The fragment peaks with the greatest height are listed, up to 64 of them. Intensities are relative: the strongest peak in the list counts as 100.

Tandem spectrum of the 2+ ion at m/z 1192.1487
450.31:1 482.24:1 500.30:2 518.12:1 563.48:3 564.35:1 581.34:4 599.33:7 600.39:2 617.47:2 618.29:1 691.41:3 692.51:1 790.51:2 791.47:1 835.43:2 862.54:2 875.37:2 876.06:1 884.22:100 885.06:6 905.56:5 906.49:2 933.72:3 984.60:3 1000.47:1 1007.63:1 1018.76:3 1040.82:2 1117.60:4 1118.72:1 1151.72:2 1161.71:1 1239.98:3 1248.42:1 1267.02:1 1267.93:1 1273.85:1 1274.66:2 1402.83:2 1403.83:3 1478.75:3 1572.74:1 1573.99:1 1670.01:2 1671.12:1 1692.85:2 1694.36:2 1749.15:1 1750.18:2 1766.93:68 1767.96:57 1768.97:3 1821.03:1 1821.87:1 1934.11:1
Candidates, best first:
* DTSLTVPPGIEGVVIDVQIFQR [high, 99%]
Mods: none | Molecular formula: C107H175N27O34 | Bond coverage: 9 of 21 | Observed mass: 2382.283 Da | Residues whose order the peaks leave open: D1-T5, P8-V13, I19-R22
Ions assigned: 563.48 is y_4; 564.35 is y_4 isotope; 599.33 is b_6-18; 600.39 is b_6-18 isotope; 617.47 is b_6; 618.29 is b_6 isotope; 691.41 is y_5; 692.51 is y_5 isotope; 790.51 is y_6; 791.47 is y_6 isotope; 884.22 is y_16^2+; 905.56 is y_7; 906.49 is y_7 isotope; 933.72 is y_17^2+; 1018.76 is y_8; 1117.60 is y_9; 1118.72 is y_9 isotope; 1478.75 is b_15; 1670.01 is y_15; 1671.12 is y_15 isotope; 1766.93 is y_16; 1767.96 is y_16 isotope

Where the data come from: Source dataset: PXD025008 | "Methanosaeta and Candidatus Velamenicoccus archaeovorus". Sample details: run type: fraction series; organism: Methanosaeta and Candidatus Velamenicoccus archaeovorus (enrichment culture); material: cells; medium: methanogenic medium with limonene as carbon source; extract: 10 000 S pellet (10kS cells); fraction: gel slice 01. The sample was digested using trypsin. MS2 spectra: CID, acquired on LTQ Orbitrap Velos. MS2 resolution: low (0.5 m/z tolerance).